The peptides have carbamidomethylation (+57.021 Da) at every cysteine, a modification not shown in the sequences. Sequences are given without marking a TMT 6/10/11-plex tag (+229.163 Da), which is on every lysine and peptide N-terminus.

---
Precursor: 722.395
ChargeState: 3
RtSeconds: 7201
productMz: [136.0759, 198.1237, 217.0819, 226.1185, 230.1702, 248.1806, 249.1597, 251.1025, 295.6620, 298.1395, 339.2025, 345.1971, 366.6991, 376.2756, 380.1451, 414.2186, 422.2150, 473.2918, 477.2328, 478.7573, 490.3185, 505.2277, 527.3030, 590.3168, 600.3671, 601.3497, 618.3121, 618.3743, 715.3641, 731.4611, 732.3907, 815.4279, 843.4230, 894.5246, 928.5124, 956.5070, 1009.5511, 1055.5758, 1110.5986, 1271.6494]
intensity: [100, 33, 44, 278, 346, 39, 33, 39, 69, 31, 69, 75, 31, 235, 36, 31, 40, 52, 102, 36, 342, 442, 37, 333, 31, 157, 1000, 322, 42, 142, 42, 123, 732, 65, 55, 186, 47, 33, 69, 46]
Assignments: y(1) +K at 376.28 | y(2) +N at 490.32 | y(3) +Q at 618.37 | y(4) +L at 731.46 | y(5) +Y at 894.52 | y(6) +D at 1009.55 | y(7) +T at 1110.60 | b(1) +D at 345.20 | b(2) +C at 505.23 | b(3) +I at 618.31 | b(4) +P at 715.36 | b(5) +Q at 843.42 | b(6) +I at 956.51 | b(7) +V at 1055.58 | b(9) +TD at 1271.65 | y(2)-NH3 at 473.29 | y(3)-H2O at 600.37 | y(3)-NH3 at 601.35 | a(2) at 477.23 | a(3) at 590.32 | a(5) at 815.43 | a(6) at 928.51 | int(PQ-CO) at 198.12 | int(TD) at 217.08 | int(PQ) at 226.12 | int(IPQ) at 339.20 | int(TDY) at 380.15 | Y immonium at 136.08 | intact tag at 230.17
Plausible peptides:
- DCIPQIVTDYLQNK, probability 0.99
Modified residues: only the fixed ones; Formula: C90[13C]8H159N21[15N]2O29S; Calculated monoisotopic mass: 2164.1604 Da; Bonds covered: 13 of 13; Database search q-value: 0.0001; Organism: Mus musculus; Residues the ladder does not order: none

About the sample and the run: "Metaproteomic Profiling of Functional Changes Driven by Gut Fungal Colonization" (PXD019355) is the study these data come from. Biological source: Mus musculus. Sample conditions: material: jejunal tissue. Digestion protease: trypsin. The measurements used Orbitrap Fusion Lumos as the mass spectrometer and HCD for fragmentation.